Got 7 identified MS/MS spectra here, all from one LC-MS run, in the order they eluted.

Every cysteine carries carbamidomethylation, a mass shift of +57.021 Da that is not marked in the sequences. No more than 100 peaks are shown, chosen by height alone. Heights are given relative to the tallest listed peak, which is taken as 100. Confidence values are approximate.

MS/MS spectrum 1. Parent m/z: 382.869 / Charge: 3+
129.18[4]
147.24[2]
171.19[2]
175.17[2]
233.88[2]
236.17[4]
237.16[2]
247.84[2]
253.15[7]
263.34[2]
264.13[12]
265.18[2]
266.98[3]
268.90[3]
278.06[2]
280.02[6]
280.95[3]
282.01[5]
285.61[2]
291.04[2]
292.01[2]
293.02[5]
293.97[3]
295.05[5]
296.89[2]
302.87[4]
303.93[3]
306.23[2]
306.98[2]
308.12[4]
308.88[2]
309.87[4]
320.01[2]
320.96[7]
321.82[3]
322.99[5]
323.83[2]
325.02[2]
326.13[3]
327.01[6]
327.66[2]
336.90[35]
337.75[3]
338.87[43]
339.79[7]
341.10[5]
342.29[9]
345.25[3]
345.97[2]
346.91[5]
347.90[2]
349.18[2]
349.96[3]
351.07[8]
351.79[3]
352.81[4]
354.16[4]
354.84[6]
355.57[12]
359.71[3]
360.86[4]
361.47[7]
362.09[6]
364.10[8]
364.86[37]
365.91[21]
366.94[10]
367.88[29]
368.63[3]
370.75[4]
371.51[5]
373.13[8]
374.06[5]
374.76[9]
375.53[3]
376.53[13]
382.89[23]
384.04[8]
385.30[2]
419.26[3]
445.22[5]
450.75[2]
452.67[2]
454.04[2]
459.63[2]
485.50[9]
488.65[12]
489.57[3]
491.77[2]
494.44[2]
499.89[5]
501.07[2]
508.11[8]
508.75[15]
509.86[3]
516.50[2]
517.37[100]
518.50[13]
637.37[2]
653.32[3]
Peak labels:
ion	m/z
y4	419.26
y6 +SM[+15.9949]	653.32
y9++ +SHV	488.65
y10++ +G	517.37
b2 +IG	171.19
b7++	364.86
y7-H2O++	367.88
Potential peptides:
  IGSHVSM[+15.9949]SGKK (confidence 0.99)
Modifications: oxidation on M7 | Monoisotopic mass: 1145.5863 Da | Explained intensity: 27% | Cleavages seen: 4 of 10 | Observed mass: 1145.585 Da

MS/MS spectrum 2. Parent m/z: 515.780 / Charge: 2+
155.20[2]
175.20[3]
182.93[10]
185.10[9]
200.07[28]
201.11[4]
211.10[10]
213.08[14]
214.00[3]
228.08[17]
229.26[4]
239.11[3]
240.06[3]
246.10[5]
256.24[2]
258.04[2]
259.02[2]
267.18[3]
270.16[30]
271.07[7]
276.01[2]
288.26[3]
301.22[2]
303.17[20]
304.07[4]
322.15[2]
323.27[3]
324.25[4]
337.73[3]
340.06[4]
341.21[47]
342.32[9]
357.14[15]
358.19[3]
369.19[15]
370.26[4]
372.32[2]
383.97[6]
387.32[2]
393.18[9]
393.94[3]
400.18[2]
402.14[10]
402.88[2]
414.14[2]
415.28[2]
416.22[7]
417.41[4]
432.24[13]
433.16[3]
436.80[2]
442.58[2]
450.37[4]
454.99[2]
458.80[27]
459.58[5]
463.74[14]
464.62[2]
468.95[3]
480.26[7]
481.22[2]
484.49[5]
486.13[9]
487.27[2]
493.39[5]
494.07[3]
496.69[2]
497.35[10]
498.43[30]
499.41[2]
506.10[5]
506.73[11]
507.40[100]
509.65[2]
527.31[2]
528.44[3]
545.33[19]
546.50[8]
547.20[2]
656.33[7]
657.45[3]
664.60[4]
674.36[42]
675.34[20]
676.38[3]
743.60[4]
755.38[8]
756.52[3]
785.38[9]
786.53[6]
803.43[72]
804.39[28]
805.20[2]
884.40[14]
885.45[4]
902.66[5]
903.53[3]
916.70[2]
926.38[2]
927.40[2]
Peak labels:
ion	m/z
y3 +REK	432.24
y4 +L	545.33
y5 +E	674.36
y6 +E	803.43
y6++	402.14
y7++ +L	458.80
b2 +NL	228.08
b3 +E	357.14
b4 +E	486.13
b6 +LR	755.38
b7 +E	884.40
y5-H2O	656.33
y6-H2O	785.38
b2-NH3	211.10
b3-NH3	340.06
a2	200.07
p-H2O++	506.73
b3 M+1	358.19
y3 M+1	433.16
b4 M+1	487.27
y4 M+1	546.50
y5-H2O M+1	657.45
y5 M+1	675.34
b6 M+1	756.52
y6 M+1	804.39
b7 M+1	885.45
Potential peptides:
  NLEELREK (confidence 0.99)
Modifications: none | Monoisotopic mass: 1029.5455 Da | Explained intensity: 43% | Cleavages seen: 7 of 7 | Observed mass: 1029.545 Da

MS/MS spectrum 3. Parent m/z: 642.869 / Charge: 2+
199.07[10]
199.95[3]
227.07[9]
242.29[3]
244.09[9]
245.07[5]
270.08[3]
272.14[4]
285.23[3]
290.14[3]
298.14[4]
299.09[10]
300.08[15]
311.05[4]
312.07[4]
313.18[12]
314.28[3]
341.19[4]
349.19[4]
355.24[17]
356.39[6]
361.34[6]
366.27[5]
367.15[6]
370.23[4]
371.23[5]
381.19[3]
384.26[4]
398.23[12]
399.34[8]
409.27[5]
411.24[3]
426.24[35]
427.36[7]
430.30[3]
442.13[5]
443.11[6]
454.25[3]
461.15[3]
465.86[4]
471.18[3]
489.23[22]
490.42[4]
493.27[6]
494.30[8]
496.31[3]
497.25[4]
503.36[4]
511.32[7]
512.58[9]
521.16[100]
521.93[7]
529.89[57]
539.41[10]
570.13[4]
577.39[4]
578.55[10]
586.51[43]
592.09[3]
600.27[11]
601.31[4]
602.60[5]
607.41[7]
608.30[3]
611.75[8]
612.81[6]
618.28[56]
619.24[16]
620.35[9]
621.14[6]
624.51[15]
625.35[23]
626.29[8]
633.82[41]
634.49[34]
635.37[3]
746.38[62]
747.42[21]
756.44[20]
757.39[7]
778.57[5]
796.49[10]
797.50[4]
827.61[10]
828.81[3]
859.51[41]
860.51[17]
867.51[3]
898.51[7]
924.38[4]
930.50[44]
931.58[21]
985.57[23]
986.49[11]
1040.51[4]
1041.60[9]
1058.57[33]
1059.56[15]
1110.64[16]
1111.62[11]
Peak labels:
ion	m/z
y2 +DR	290.14
y4 +QA	489.23
y5 +E	618.28
y6 +K	746.38
y7 +L	859.51
y8 +A	930.50
y9 +Q	1058.57
y9++	529.89
y10++ +I	586.51
b2 +II	227.07
b3 +Q	355.24
b4 +A	426.24
b5 +L	539.41
b7 +KE	796.49
b10 +QAD	1110.64
y2-H2O	272.14
y5-H2O	600.27
y9-H2O	1040.51
y9-NH3	1041.60
b4-NH3	409.27
b7-H2O	778.57
a2	199.07
a4	398.23
a5	511.32
p-H2O++	633.82
b4 M+1	427.36
y4 M+1	490.42
y5 M+1	619.24
y6 M+1	747.42
b7 M+1	797.50
y7 M+1	860.51
y8 M+1	931.58
y9 M+1	1059.56
b10 M+1	1111.62
Potential peptides:
  IIQALKEQADR (confidence 0.99)
Modifications: none | Monoisotopic mass: 1283.7197 Da | Explained intensity: 55% | Cleavages seen: 9 of 10 | Observed mass: 1283.723 Da

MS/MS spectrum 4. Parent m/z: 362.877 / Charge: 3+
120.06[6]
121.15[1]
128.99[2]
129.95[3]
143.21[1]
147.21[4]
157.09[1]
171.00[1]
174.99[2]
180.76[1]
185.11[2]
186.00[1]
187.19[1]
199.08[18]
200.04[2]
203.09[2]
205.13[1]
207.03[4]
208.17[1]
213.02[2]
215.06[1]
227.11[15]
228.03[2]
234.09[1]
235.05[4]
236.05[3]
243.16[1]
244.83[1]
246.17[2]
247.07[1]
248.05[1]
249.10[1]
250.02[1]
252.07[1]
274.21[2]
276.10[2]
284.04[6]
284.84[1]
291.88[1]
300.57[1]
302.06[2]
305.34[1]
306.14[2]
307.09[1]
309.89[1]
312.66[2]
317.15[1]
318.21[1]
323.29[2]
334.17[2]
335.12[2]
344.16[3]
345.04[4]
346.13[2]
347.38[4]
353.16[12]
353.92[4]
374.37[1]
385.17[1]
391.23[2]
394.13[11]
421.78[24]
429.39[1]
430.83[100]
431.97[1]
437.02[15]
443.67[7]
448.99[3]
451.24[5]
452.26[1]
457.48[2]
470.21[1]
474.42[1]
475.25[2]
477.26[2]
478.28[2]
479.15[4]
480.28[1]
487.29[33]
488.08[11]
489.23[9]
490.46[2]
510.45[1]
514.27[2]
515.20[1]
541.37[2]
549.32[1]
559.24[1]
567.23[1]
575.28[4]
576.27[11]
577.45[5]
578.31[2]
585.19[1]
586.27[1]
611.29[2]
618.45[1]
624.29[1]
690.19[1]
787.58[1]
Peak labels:
ion	m/z
y1 +R	174.99
y7++	430.83
y8++ +L	487.29
b2 +IL	227.11
y7-H2O++	421.78
a2	199.08
Potential peptides:
  ILEIEEGKR (confidence 0.95)
Modifications: none | Monoisotopic mass: 1085.6081 Da | Explained intensity: 44% | Cleavages seen: 3 of 8 | Observed mass: 1085.609 Da

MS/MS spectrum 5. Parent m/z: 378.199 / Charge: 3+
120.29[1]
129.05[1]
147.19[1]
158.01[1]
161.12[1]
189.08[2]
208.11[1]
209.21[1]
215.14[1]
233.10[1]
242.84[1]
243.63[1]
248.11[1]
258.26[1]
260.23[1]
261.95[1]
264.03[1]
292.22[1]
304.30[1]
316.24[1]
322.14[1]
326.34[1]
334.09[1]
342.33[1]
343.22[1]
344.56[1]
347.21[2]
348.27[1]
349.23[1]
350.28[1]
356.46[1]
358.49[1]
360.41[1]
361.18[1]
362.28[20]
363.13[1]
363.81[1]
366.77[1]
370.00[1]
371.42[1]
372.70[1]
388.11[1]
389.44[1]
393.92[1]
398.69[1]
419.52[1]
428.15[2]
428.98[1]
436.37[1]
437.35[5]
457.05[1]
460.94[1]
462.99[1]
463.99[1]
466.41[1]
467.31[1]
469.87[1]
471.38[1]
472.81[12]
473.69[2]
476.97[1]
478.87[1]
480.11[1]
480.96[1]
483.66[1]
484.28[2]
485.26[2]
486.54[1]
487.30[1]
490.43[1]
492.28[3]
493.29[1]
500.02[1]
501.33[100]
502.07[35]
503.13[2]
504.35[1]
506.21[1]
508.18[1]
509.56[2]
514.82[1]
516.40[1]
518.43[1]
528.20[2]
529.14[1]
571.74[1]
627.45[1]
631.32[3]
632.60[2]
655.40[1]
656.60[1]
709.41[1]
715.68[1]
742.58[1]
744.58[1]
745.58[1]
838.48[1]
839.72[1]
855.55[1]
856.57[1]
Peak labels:
ion	m/z
y8++	472.81
y9++ +G	501.33
b2 +MG	189.08
y9-H2O++	492.28
Potential peptides:
  MGAEIFHSLK (confidence 0.99)
Modifications: none | Monoisotopic mass: 1131.5747 Da | Explained intensity: 50% | Cleavages seen: 2 of 9 | Observed mass: 1131.575 Da

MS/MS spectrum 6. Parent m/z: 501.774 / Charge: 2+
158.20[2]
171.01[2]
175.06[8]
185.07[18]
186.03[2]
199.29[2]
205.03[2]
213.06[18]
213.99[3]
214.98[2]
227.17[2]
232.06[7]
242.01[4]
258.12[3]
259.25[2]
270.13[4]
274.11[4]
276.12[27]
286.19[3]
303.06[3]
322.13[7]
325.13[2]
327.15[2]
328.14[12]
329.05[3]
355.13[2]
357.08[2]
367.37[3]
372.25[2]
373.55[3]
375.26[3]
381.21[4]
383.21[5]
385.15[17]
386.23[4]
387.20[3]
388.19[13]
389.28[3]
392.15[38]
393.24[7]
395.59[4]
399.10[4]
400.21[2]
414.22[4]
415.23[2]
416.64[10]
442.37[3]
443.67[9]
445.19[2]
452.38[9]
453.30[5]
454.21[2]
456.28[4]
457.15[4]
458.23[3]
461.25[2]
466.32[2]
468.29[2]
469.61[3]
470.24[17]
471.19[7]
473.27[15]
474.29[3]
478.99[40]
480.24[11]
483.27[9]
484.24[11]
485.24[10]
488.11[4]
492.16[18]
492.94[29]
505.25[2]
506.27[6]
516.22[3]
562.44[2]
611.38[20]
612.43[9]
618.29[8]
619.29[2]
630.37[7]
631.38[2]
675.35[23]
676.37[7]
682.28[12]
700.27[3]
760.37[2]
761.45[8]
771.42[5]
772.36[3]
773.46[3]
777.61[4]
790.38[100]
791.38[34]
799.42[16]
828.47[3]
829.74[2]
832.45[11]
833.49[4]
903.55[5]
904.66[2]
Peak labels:
ion	m/z
y1 +R	175.06
y2 +G	232.06
y3 +C	392.15
y4 +I	505.25
y5 +L	618.29
y6 +G	675.35
y7 +D	790.38
y8 +L	903.55
y8++	452.38
b2 +VL	213.06
b3 +D	328.14
b4 +G	385.15
b6 +LI	611.38
b7 +C	771.42
b8 +G	828.47
b5-H2O	480.24
a2	185.07
a5	470.24
p-H2O++	492.94
b4 M+1	386.23
y3 M+1	393.24
b6 M+1	612.43
y5 M+1	619.29
y6 M+1	676.37
y7 M+1	791.38
y8 M+1	904.66
Potential peptides:
  VLDGLICGR (confidence 0.99)
Modifications: only the fixed ones | Monoisotopic mass: 1001.5328 Da | Explained intensity: 51% | Cleavages seen: 8 of 8 | Observed mass: 1001.533 Da

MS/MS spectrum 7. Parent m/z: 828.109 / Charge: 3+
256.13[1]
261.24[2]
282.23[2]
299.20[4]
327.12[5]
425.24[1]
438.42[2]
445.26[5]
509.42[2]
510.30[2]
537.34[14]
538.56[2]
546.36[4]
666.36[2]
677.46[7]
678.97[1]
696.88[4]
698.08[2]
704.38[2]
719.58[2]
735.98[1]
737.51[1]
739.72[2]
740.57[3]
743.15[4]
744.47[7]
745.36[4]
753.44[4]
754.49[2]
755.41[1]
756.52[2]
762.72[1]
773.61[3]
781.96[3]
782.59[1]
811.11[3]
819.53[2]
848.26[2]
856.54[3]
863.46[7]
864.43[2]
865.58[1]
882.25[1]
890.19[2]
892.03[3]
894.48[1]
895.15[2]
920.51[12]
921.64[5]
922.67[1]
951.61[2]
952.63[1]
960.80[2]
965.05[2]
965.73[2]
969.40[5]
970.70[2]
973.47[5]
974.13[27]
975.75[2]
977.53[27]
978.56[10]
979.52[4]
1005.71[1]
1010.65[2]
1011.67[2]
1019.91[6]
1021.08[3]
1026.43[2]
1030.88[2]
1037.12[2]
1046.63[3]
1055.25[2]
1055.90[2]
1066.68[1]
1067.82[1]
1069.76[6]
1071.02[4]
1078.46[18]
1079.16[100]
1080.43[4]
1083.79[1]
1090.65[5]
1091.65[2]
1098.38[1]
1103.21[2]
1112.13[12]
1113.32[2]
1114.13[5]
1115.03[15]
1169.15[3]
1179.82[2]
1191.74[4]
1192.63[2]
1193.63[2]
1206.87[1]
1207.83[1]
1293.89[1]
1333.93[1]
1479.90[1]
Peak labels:
ion	m/z
y4	445.26
y5 +T	546.36
y7 +WM	863.46
y8 +G	920.51
y9 +G	977.53
y10 +L	1090.65
y11 +T	1191.74
y20++	973.47
y22++ +PL	1078.46
y23++ +A	1114.13
b4	327.12
b6 +PL	537.34
b16++	696.88
b17++ +L	753.44
b18++ +G	781.96
b23++	1055.25
a4	299.20
y7 M+1	864.43
y8 M+1	921.64
y9 M+1	978.56
y10 M+1	1091.65
y11 M+1	1192.63
Potential peptides:
  VGVAPLPAGDKGSAATLGGWMTAINK (confidence 0.99)
Modifications: none | Monoisotopic mass: 2481.3050 Da | Explained intensity: 32% | Cleavages seen: 11 of 25 | Observed mass: 2481.305 Da

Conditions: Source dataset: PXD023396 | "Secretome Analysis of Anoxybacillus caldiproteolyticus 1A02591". The analysed material came from Thermaerobacillus caldiproteolyticus. Experimental condition: strain: 1A02591; material: culture supernatant (secretome); medium: casein medium (0.3% casein, 0.2% yeast extract, artificial seawater, pH 7.5); time: 12 h growth at 55°C; extract: TCA/acetone precipitated proteins, trypsin digest; genome: JAEILW000000000. Peptides were produced with trypsin as the protease. The fragmentation method was CID, and the measurements were made on LTQ Orbitrap Elite. Expect fragment mass errors of up to 0.5 m/z.